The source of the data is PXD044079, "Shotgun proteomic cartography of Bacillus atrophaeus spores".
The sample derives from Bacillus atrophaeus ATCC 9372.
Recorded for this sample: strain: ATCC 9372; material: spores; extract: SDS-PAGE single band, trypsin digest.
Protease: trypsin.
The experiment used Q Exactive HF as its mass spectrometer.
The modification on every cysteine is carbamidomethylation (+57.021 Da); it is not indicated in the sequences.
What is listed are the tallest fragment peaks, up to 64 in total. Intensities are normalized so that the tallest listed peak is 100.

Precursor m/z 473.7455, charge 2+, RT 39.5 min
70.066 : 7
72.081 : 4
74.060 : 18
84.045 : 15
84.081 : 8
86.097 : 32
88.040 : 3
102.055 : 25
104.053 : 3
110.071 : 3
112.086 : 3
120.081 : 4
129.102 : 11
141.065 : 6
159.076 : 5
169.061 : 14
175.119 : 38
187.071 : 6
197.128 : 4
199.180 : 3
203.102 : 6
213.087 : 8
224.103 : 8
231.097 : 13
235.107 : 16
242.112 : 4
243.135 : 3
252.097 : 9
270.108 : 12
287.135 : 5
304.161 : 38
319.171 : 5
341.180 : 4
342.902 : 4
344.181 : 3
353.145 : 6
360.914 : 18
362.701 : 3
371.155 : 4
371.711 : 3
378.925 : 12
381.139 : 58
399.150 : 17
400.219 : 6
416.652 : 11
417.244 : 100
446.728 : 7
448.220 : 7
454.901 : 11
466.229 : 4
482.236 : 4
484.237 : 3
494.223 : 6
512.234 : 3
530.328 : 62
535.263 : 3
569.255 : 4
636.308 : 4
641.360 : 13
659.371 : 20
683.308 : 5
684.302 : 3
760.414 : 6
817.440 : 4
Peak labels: 175.119 y1 +R; 304.161 y2 +E; 417.244 y3 +I; 530.328 y4 +I; 659.371 y5 +E; 760.414 y6 +T; 817.440 y7 +G; 187.071 b2 +EG; 287.135 y2-NH3; 400.219 y3-NH3; 641.360 y5-H2O; 371.711 y6-H2O 2+; 169.061 b2-H2O; 270.108 b3-H2O; 399.150 b4-H2O; 512.234 b5-H2O; 102.055 a1; 159.076 a2; 203.102 internal TE-CO; 213.087 internal TE-H2O; 231.097 internal TE; 243.135 internal EI; 344.181 internal TEI; 74.060 Imm-T; 84.045 Imm-E-H2O; 86.097 Imm-L/I; 112.086 Imm-R-NH3
Assignment: EGTEIIER - very strong, 99%
Modifications: none; Explained intensity: 63%; Cleavages seen: 7 of 7; Source protein: DNA-directed RNA polymerase subunit beta' (rpoC, A0ABM5M3F4); Order not fixed by the main ion series: none